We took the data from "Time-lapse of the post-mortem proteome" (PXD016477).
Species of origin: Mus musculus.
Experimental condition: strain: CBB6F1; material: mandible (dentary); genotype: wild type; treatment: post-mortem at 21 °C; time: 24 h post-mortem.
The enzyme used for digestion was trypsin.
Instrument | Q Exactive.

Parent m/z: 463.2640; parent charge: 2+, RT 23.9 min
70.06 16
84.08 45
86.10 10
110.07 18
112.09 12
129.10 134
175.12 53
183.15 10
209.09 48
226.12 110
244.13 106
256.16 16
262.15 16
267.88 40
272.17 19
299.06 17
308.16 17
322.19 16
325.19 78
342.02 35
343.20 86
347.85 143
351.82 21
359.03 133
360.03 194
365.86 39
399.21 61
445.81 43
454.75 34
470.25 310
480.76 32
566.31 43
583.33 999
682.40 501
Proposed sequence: DKVLAHSR
Chance of being right: 0.99
Modified residues: none | Formula: C39H68N14O12 | Error: -0.7 ppm | Intensity explained: 71% | Cleavages seen: 6 of 7 | Termini: one end was not made by the enzyme
Fragment assignments:
70.06 16 ?
84.08 45 immonium K-NH3
86.10 10 immonium L/I
110.07 18 immonium H
112.09 12 immonium R-NH3
129.10 134 ?
175.12 53 y1
183.15 10 ?
209.09 48 ?
226.12 110 b2-H2O
244.13 106 b2
256.16 16 ?
262.15 16 y2
267.88 40 ?
272.17 19 ?
299.06 17 ?
308.16 17 ?
322.19 16 int(LAH)
325.19 78 b3-H2O
342.02 35 ?
343.20 86 b3
347.85 143 ?
351.82 21 ?
359.03 133 ?
360.03 194 ?
365.86 39 ?
399.21 61 y3
445.81 43 ?
454.75 34 ?
470.25 310 y4
480.76 32 ?
566.31 43 y5-NH3
583.33 999 y5
682.40 501 y6